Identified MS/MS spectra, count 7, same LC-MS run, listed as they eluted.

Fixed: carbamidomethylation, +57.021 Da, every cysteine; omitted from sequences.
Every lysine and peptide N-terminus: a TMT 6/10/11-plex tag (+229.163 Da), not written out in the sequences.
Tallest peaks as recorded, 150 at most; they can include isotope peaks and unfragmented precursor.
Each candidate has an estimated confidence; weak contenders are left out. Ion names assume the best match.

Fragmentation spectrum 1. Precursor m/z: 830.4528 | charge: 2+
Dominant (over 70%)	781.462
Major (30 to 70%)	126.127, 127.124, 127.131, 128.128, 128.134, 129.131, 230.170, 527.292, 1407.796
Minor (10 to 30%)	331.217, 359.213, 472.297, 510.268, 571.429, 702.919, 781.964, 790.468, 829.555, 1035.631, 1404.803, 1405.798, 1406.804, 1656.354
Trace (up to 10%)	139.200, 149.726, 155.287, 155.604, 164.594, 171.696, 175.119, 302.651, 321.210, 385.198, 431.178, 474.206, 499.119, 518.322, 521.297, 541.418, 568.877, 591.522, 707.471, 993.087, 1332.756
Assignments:
y(1): 175.119
y(5): 527.292
b(1): 359.213
b(2): 472.297
y(5)-NH3: 510.268
b(5)-H3PO4: 1035.631
b(5)-H3PO4^2: 518.322
a(1): 331.217
parent-H3PO4^2: 781.462
whole tag: 230.170
reporter ion: 126.127
reporter ion: 127.124
reporter ion: 127.131
reporter ion: 128.128
reporter ion: 128.134
reporter ion: 129.131
parent-H3PO4^2+i: 781.964
Best hit: EIKHS[+79.9663]PGPTR
Confidence: strong
Other possibilities: none
Chemical formula: C64[13C]8H121N18[15N]2O22P | Intensity explained: 67% | Source protein: Optineurin (OPTN, Q96CV9)

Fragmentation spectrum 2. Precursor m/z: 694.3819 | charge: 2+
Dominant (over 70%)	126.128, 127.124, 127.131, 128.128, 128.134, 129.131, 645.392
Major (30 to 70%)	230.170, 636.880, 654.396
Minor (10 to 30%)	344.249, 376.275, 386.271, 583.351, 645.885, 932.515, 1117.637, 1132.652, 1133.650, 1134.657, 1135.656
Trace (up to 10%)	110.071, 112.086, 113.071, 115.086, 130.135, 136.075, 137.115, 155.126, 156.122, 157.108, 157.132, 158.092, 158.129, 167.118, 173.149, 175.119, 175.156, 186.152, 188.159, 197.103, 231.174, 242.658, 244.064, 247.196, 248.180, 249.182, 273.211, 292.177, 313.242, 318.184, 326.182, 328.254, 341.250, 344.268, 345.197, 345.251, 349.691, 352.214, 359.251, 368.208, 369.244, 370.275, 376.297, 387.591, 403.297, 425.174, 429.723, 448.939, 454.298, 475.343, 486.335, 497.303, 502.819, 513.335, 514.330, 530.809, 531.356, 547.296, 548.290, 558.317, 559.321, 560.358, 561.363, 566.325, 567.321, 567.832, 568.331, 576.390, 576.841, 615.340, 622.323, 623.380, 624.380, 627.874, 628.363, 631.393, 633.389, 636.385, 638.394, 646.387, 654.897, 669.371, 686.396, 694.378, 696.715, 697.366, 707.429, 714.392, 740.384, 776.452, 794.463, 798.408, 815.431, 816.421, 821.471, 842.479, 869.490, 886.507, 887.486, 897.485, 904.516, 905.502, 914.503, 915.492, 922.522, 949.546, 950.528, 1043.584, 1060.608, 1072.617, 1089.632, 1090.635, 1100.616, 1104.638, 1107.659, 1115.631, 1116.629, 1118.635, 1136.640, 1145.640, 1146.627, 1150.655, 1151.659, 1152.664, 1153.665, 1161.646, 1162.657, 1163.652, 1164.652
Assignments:
y(1): 376.275
y(2): 475.343
y(3): 576.390
y(4): 707.429
b(1): 386.271
b(2): 514.330
y(1)-NH3: 359.251
y(5)-H3PO4: 776.452
y(6)-H3PO4: 904.516
b(2)-NH3: 497.303
b(3)-H3PO4: 583.351
b(4)-H3PO4: 714.392
b(5)-H3PO4: 815.431
b(6)-H3PO4: 914.503
a(2): 486.335
parent-H3PO4^2: 645.392
parent^2: 694.378
imm R-NH3: 112.086
whole tag: 230.170
reporter ion: 126.128
reporter ion: 127.124
reporter ion: 127.131
reporter ion: 128.128
reporter ion: 128.134
reporter ion: 129.131
reporter ion: 130.135
whole tag+i: 231.174
Best hit: RQS[+79.9663]MTVK
Confidence: very strong
Other possibilities: none
Chemical formula: C50[13C]8H105N14[15N]2O18PS | Intensity explained: 61% | Source protein: Breakpoint cluster region protein (BCR, P11274)

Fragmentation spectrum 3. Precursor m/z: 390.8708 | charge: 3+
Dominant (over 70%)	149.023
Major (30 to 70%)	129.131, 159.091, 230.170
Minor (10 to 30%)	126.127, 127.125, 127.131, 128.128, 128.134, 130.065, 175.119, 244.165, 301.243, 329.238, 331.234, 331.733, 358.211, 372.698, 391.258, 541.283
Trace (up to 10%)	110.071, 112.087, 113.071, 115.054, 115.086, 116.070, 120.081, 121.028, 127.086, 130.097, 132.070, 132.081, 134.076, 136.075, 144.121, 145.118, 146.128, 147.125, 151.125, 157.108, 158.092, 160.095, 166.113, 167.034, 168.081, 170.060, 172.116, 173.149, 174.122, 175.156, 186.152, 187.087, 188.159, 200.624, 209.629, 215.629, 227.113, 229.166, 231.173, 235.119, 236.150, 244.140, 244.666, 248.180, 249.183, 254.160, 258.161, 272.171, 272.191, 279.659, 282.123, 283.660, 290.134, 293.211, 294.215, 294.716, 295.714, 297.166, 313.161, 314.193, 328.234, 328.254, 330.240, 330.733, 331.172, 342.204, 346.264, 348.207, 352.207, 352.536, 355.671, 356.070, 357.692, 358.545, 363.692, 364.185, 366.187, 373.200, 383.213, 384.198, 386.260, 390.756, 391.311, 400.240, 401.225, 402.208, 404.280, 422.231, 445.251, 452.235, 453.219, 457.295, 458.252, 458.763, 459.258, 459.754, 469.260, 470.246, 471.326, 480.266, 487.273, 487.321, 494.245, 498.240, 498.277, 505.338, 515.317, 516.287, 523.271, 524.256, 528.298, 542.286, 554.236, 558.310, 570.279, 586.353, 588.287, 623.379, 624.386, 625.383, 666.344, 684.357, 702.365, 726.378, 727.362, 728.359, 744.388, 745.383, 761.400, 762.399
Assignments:
y(1): 175.119
y(2)^2: 166.113
y(3)^2: 209.629
b(1): 329.238
b(2): 515.317
b(3): 586.353
y(1)-H2O: 157.108
y(1)-NH3: 158.092
y(2)-NH3: 314.193
y(3)-H2O: 400.240
y(3)-NH3: 401.225
y(3)-H2O^2: 200.624
y(4)-H3PO4: 487.273
y(4)-H3PO4^2: 244.140
y(5)-H3PO4: 558.310
y(5)-H3PO4^2: 279.659
y(6)-H3PO4: 744.388
y(6)-H3PO4^2: 372.698
a(1): 301.243
a(2): 487.321
parent-H3PO4^3: 358.211
imm R-NH3: 112.087
imm W: 159.091
whole tag: 230.170
reporter ion: 126.127
reporter ion: 127.125
reporter ion: 127.131
reporter ion: 128.128
reporter ion: 128.134
reporter ion: 129.131
imm W+i: 160.095
whole tag+i: 231.173
b(1)+i: 330.240
parent-H3PO4^3+i: 358.545
y(6)-H3PO4^2+i: 373.200
Best hit: VWAS[+79.9663]SRR
Confidence: strong
Other possibilities: none
Chemical formula: C45[13C]4H81N15[15N]O15P | Intensity explained: 48% | Source protein: Intron Large complex component GCFC2 (GCFC2, P16383)

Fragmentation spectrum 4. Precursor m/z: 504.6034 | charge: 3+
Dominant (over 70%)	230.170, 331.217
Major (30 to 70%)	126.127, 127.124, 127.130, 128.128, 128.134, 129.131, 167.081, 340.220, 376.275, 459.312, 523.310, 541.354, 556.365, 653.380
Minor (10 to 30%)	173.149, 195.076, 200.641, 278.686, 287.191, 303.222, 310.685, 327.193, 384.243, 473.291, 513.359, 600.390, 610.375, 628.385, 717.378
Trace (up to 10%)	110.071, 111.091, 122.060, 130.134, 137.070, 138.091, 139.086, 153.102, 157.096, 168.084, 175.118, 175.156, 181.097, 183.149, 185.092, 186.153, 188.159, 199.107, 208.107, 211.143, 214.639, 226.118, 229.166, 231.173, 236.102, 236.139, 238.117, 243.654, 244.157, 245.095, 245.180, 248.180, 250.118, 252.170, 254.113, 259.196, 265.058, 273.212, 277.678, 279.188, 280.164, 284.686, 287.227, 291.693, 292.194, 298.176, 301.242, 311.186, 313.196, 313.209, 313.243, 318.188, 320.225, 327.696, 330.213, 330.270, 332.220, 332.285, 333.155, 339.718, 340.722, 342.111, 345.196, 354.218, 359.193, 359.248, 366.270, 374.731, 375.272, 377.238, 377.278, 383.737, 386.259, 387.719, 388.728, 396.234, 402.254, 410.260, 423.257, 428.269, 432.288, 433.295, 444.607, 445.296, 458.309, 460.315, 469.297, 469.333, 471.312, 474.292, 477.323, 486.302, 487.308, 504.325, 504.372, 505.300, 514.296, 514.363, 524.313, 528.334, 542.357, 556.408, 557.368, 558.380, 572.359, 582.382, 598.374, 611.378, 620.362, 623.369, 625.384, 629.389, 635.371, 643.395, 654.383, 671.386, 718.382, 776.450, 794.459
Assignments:
y(1): 376.275
y(2): 523.310
y(3): 620.362
y(3)^2: 310.685
b(1): 331.217
b(2): 428.269
b(3): 541.354
b(4): 628.385
y(1)-NH3: 359.248
y(2)-CH4SO: 459.312
y(2)-H2O: 505.300
y(3)-CH4SO: 556.365
y(3)-CH4SO^2: 278.686
y(4)-H3PO4^2: 345.196
b(2)-H2O: 410.260
b(4)-H2O: 610.375
b(6)-H3PO4: 794.459
a(1): 303.222
a(3): 513.359
a(4): 600.390
internal PLS-H2O: 280.164
internal PLS: 298.176
whole tag: 230.170
reporter ion: 126.127
reporter ion: 127.124
reporter ion: 127.130
reporter ion: 128.128
reporter ion: 128.134
reporter ion: 129.131
reporter ion: 130.134
whole tag+i: 231.173
y(3)-CH4SO^2+i: 279.188
y(3)^2+i: 311.186
b(1)+i: 332.220
y(1)+i: 377.278
y(2)-CH4SO+i: 460.315
a(3)+i: 514.363
y(2)+i: 524.313
b(3)+i: 542.357
y(3)-CH4SO+i: 557.368
b(4)-H2O+i: 611.378
b(4)+i: 629.389
Best hit: TPLSPS[+79.9663]PM[+15.9949]K
Confidence: strong
Other possibilities: TPLS[+79.9663]PSPM[+15.9949]K, very weak
The doubt is over which residue is modified.
Chemical formula: C58[13C]8H113N12[15N]2O21PS | Intensity explained: 61% | Source protein: Cytospin-A (SPECC1L, Q69YQ0)

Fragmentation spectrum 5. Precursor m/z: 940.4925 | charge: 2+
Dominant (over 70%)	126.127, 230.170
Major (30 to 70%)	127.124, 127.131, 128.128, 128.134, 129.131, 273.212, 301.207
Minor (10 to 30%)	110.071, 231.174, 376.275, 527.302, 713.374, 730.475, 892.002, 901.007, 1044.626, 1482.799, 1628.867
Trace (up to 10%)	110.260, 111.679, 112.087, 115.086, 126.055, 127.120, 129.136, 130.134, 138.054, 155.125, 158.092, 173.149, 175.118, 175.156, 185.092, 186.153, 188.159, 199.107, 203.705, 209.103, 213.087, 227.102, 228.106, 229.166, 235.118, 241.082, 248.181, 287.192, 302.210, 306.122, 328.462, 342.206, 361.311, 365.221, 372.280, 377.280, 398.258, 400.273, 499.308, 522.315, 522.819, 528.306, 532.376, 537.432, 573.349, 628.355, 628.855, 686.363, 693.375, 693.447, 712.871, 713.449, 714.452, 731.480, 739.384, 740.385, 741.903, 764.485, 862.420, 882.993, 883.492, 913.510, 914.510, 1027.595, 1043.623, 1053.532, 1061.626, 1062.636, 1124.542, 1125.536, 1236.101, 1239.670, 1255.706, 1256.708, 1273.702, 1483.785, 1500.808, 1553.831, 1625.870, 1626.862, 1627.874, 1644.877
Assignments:
y(1): 376.275
y(2): 532.376
y(4): 730.475
b(1): 301.207
b(2): 398.258
b(3): 527.302
b(5): 739.384
y(4)-NH3: 713.449
y(7)-H3PO4: 1043.623
y(7)-H3PO4^2: 522.315
y(9)-H3PO4: 1255.706
y(9)-H3PO4^2: 628.355
a(1): 273.212
a(3): 499.308
imm R-NH3: 112.087
whole tag: 230.170
reporter ion: 126.127
reporter ion: 127.120
reporter ion: 127.124
reporter ion: 127.131
reporter ion: 128.128
reporter ion: 128.134
reporter ion: 129.131
reporter ion: 129.136
reporter ion: 130.134
whole tag+i: 231.174
b(1)+i: 302.210
y(1)+i: 377.280
b(3)+i: 528.306
y(9)-H3PO4^2+i: 628.855
y(4)-NH3+i: 714.452
y(4)+i: 731.480
b(5)+i: 740.385
Best hit: APEPDLMS[+79.9663]PTRK
Confidence: very strong
Other possibilities: none
Chemical formula: C73[13C]8H137N18[15N]2O26PS | Intensity explained: 68% | Source protein: Dedicator of cytokinesis protein 5 (DOCK5, Q9H7D0)

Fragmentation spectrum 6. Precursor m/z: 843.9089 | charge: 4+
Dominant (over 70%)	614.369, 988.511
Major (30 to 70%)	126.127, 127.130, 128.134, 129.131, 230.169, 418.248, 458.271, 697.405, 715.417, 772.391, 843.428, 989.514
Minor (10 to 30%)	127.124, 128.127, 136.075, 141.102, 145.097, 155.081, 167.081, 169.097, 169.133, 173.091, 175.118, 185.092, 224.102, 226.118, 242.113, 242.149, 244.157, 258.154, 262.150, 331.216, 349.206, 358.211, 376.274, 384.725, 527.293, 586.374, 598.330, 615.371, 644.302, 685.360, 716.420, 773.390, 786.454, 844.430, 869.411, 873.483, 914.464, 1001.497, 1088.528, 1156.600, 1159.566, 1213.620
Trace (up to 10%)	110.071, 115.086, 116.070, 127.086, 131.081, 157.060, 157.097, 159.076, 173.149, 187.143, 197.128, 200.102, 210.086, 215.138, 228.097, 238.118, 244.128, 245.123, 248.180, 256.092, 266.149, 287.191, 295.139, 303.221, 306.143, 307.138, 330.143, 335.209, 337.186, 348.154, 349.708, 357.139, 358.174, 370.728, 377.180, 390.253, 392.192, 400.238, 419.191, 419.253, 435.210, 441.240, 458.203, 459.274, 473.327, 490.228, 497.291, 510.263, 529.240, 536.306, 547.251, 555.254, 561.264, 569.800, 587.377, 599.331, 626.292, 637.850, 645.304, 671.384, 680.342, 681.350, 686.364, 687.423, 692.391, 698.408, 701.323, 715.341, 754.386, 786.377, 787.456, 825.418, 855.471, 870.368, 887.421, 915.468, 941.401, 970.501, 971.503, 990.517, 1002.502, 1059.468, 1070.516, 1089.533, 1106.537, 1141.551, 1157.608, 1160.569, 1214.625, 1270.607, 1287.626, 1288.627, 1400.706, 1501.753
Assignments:
y(1): 175.118
y(2): 262.150
y(4): 458.271
y(8): 870.368
y(9): 941.401
b(1): 331.216
b(2): 418.248
b(4): 614.369
b(5): 715.417
b(6): 786.454
b(7): 873.483
b(8): 988.511
b(10): 1156.600
b(11): 1213.620
y(2)-NH3: 245.123
y(4)-NH3: 441.240
y(5)-H3PO4: 527.293
y(6)-H3PO4: 598.330
y(7)-H3PO4: 685.360
y(8)-H3PO4: 772.391
y(10)-H3PO4: 914.464
y(11)-H3PO4: 1001.497
y(12)-H3PO4: 1088.528
y(13)-H3PO4: 1159.566
y(14)-H3PO4: 1287.626
y(15)-H3PO4: 1400.706
y(16)-H3PO4: 1501.753
b(2)-H2O: 400.238
b(3)-H2O: 497.291
b(5)-H2O: 697.405
b(7)-H2O: 855.471
b(8)-H2O: 970.501
a(1): 303.221
a(2): 390.253
a(4): 586.374
a(5): 687.423
internal GP-CO: 127.086
internal AS-CO: 131.081
internal PA-CO: 141.102
internal TA-CO: 145.097
internal GP: 155.081
internal SP-CO: 157.097
internal AS: 159.076
internal SP-H2O: 167.081
internal PA: 169.097
internal PV-CO: 169.133
internal TA: 173.091
internal SP: 185.092
internal TL-CO: 187.143
internal PV: 197.128
internal QA: 200.102
internal TL: 215.138
internal GPS-H2O: 224.102
internal PAG: 226.118
internal GPS: 242.113
internal LQ: 242.149
internal AAT: 244.128
internal YAA: 306.143
internal PSY-H2O: 330.143
internal PSY: 348.154
internal YAAA: 377.180
internal PSYA: 419.191
internal PSYAA: 490.228
internal PSYAAA: 561.264
imm Y: 136.075
whole tag: 230.169
reporter ion: 126.127
reporter ion: 127.124
reporter ion: 127.130
reporter ion: 128.127
reporter ion: 128.134
reporter ion: 129.131
b(2)+i: 419.253
y(4)+i: 459.274
a(4)+i: 587.377
y(6)-H3PO4+i: 599.331
b(4)+i: 615.371
y(7)-H3PO4+i: 686.364
b(5)-H2O+i: 698.408
b(5)+i: 716.420
y(8)-H3PO4+i: 773.390
b(6)+i: 787.456
y(10)-H3PO4+i: 915.468
b(8)-H2O+i: 971.503
b(8)+i: 989.514
b(8)+2i: 990.517
y(11)-H3PO4+i: 1002.502
y(12)-H3PO4+i: 1089.533
b(10)+i: 1157.608
y(13)-H3PO4+i: 1160.569
b(11)+i: 1214.625
y(14)-H3PO4+i: 1288.627
Best hit: TSPVTASDPAGPSYAAATLQASSAASSAS[+79.9663]PVSR
Confidence: very strong
Other possibilities: none
Chemical formula: C136[13C]4H228N38[15N]O55P | Intensity explained: 77% | Source protein: DNA repair protein XRCC1 (XRCC1, P18887)

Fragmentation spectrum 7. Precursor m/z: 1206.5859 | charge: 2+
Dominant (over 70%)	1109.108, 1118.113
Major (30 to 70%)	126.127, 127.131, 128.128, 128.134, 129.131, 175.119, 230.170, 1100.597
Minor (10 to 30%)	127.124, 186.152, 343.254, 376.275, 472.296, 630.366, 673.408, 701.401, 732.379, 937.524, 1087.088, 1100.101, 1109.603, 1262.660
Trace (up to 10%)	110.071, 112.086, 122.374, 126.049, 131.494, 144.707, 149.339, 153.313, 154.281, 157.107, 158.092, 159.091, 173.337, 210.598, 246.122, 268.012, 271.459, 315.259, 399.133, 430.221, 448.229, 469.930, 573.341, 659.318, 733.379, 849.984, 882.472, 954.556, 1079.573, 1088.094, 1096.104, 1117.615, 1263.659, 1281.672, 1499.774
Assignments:
y(1): 175.119
y(3): 448.229
y(6): 732.379
b(1): 343.254
b(2): 472.296
b(3): 573.341
b(4): 630.366
b(5): 701.401
b(7): 954.556
b(12): 1499.774
y(1)-H2O: 157.107
y(1)-NH3: 158.092
y(3)-H2O: 430.221
b(7)-NH3: 937.524
a(1): 315.259
a(5): 673.408
imm R-NH3: 112.086
imm W: 159.091
whole tag: 230.170
reporter ion: 126.127
reporter ion: 127.124
reporter ion: 127.131
reporter ion: 128.128
reporter ion: 128.134
reporter ion: 129.131
y(6)+i: 733.379
Best hit: LETGAPRPPAT[+79.9663]VT[+79.9663]NAVSWR
Confidence: strong
Other possibilities: none
Chemical formula: C97[13C]4H165N28[15N]O35P2 | Intensity explained: 50% | Source protein: AP-1 complex subunit mu-1 (AP1M1, Q9BXS5)

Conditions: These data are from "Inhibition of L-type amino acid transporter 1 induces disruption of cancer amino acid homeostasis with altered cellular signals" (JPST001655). Source species: Homo sapiens. Phosphoproteomics of three human biliary tract cancer cell lines treated briefly with the LAT1 inhibitor JPH203 versus untreated controls. Cells were treated for 15 or 30 minutes to find immediate phosphorylation signaling changes. Sample details: material: biliary tract cancer cells; strain: KKU-100; time: 15 min; extract: Fe(III)-IMAC phosphopeptide enrichment. The peptides result from digestion with trypsin. These spectra were measured on Q Exactive.